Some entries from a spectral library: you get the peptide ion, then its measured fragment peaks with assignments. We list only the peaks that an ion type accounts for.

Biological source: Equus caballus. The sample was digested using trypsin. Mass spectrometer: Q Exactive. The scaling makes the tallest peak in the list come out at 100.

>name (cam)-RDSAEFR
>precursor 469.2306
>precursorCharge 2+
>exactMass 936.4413
# mz, int, annotation
112.087, 25, R-NH3 immonium
120.081, 72, F immonium
158.093, 30, y1-NH3
175.120, 76, y1
305.161, 18, y2-NH3
322.188, 100, y2
329.157, 14, b2
487.227, 19, b4
588.275, 44, a5
609.300, 32, y5
616.270, 81, b5
724.328, 34, y6
$$$$
Estimated probability: 85%

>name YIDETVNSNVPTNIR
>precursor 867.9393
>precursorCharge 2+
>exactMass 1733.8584
# mz, int, annotation
136.076, 100, Y immonium
175.120, 14, y1
245.077, 21, internal DE
249.160, 65, a2
328.115, 19, internal DET-H2O
346.125, 10, internal DET
392.182, 21, b3
600.347, 73, y5
813.464, 15, y7
900.492, 27, y8
1014.533, 47, y9
1113.604, 17, y10
1214.648, 18, y11
1458.719, 21, y13
$$$$
Estimated probability: 99%

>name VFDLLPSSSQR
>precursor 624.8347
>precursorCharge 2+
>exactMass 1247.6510
# mz, int, annotation
120.081, 39, F immonium
158.093, 5, y1-NH3
175.072, 4, internal SS
175.120, 22, y1
199.181, 4, internal LL-CO
201.124, 8, internal DL-CO
219.150, 24, a2
227.176, 7, internal LL
229.119, 9, internal DL
247.145, 15, b2
263.103, 11, internal FD
331.167, 6, y6++
342.203, 7, internal DLL
362.172, 54, b3
376.188, 16, internal FDL
447.262, 6, a4
475.258, 5, b4
643.317, 5, y6-H2O
644.304, 10, y6-NH3
661.328, 100, y6
774.414, 17, y7
887.495, 9, y8
1002.524, 18, y9
$$$$
Estimated probability: 99%

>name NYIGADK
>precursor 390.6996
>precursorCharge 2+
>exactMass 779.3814
# mz, int, annotation
129.103, 45, y1-H2O
130.087, 29, y1-NH3
136.076, 100, Y immonium
147.113, 50, y1
244.093, 7, internal GAD
244.130, 13, y2-H2O
250.119, 99, a2
261.087, 9, b2-NH3
262.140, 52, y2
278.114, 10, b2
333.177, 22, y3
357.178, 12, internal IGAD
503.284, 46, y5
$$$$
Estimated probability: 95%